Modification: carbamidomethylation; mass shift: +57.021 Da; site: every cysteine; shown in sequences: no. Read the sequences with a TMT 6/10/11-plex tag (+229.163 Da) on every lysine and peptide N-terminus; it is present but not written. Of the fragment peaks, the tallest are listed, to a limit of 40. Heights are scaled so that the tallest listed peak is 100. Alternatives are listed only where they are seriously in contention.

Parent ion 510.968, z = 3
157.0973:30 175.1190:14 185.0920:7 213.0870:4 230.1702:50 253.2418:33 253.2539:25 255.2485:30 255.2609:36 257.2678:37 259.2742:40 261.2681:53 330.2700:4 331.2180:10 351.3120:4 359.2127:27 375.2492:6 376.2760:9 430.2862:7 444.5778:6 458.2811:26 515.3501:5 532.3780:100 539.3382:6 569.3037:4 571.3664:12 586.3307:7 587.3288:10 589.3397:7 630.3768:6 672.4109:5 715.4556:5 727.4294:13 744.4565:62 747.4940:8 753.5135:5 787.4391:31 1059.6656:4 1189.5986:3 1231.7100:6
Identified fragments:
- 532.3780: y2
- 744.4565: y4
- 230.1702: cleaved tag
- 787.4391: b5
- 359.2127: b1
- 458.2811: b2
- 175.1190: y1
- 727.4294: y4-NH3
- 571.3664: b3
- 331.2180: a1
- 185.0920: internal-DP-CO
- 430.2862: a2
- 630.3768: y3-NH3
- 515.3501: y2-NH3
- 672.4109: b4
- 213.0870: internal-DP
Leading candidate: EVLTDPDKR [very high, 99%]
Modifications: only the fixed ones | Matched intensity: 50% | Backbone bonds with an ion: 7 of 8 | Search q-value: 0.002 | Protein's organism: Mytilus galloprovincialis | Precursor neutral mass: 1529.882 Da | Order not shown by the fragments: P6-D7

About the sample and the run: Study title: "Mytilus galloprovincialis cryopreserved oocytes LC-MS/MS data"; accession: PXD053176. Sampled organism(s): Mytilus galloprovincialis. Conditions of this sample: material: oocytes; multiplexed conditions: seawater control, DMSO 1.5 M, ethylene glycol 1.5 M, each cryoprotectant with flash freezing or monitored slow freezing; fraction: 3. Peptides were generated by digestion with trypsin. MS instrument: LTQ Orbitrap Elite.